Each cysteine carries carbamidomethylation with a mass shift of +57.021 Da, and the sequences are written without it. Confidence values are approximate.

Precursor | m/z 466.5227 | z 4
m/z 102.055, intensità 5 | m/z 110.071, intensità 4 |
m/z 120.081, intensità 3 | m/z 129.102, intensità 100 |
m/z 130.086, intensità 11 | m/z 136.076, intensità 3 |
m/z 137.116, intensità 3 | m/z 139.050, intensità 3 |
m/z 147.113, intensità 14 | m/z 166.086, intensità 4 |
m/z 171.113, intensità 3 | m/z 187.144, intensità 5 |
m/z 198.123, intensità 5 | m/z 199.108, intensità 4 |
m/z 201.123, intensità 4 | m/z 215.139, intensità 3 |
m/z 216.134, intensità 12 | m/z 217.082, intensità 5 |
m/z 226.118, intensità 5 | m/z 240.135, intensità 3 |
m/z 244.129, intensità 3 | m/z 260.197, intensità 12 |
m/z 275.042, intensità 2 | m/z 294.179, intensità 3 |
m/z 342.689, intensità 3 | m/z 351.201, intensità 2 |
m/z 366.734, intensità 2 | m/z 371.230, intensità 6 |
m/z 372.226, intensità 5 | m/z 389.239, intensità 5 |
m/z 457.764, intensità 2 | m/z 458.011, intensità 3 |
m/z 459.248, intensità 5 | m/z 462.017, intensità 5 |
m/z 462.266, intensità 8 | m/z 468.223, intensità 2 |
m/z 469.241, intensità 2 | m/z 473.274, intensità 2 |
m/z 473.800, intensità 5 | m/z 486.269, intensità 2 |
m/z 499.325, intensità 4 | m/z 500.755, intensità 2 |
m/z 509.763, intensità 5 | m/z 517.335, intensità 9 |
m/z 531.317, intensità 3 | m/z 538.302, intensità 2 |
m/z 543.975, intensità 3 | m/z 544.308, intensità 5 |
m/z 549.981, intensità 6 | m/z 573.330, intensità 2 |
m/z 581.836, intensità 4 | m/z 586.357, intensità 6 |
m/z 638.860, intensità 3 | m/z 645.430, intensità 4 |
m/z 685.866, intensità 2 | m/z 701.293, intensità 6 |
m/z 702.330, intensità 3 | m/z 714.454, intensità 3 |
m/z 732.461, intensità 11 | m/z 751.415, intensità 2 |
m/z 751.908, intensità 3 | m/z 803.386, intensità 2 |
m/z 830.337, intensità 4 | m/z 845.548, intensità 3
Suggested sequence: SKKDKNTDTLSKKELK (0.99)
PTMs: none; Elemental formula: C79H143N23O28; Observed mass: 1862.062 Da; Stretches of unproven order: S1-K2, K3-K5
Assignments: 129.10 is y1-H2O; 147.11 is y1; 216.13 is b2; 260.20 is y2; 732.46 is y6; 130.09 is y1-NH3; 517.34 is y4; 462.27 is prec-NH3++++; 371.23 is y3-H2O; 549.98 is y14+++; 102.06 is immonium E; 462.02 is prec-H2O++++; 187.14 is internal-TL-CO; 473.80 is y8++; 389.24 is y3; 198.12 is b2-H2O; 509.76 is b9++; 372.23 is internal-KKD; 217.08 is internal-TD; 201.12 is internal-LS; 199.11 is b2-NH3; 645.43 is y5; 581.84 is y10++; 499.33 is y4-H2O; 244.13 is internal-KD; 215.14 is internal-TL; 638.86 is y11++; 714.45 is y6-H2O; 342.69 is b6-NH3++; 294.18 is b5++; 751.91 is y13-NH3++; 531.32 is y9++; 845.55 is y7; 473.27 is internal-SKKE; 573.33 is y10-NH3++; 351.20 is b6++; 366.73 is y6++; 500.76 is b9-H2O++; 486.27 is internal-KDKN; 751.42 is y13-H2O++

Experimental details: Sampled organism(s): Homo sapiens. Fragmentation = HCD.